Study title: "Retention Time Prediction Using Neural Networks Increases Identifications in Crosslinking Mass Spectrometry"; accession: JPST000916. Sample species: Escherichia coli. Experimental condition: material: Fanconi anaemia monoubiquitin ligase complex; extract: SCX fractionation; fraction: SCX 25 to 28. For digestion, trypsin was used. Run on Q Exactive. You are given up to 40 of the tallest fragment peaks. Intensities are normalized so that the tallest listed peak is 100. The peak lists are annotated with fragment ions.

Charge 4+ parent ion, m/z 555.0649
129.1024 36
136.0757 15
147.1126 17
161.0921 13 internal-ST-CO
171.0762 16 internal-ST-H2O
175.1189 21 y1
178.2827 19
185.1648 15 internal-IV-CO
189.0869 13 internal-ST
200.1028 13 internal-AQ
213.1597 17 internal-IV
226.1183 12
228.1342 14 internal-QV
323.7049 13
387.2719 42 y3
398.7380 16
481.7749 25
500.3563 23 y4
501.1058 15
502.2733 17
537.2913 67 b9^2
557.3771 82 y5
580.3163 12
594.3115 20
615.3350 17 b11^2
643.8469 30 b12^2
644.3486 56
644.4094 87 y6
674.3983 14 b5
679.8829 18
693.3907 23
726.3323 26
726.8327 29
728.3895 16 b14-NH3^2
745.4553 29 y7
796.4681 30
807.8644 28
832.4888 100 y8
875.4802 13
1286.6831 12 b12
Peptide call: RKEFIEAAQVGGVSTSGIVIR (almost certain)
Chemical formula: C97H165N29O30
Bonds covered: 11 of 20
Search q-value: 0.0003
Protein: Oligopeptide transport system permease protein OppC (oppC, P0AFH7)
Taxon: Escherichia coli
Precursor neutral mass: 2216.230 Da
Order not fixed by the main ion series: R1-I5, E6-Q9, V10-G11, V19-I20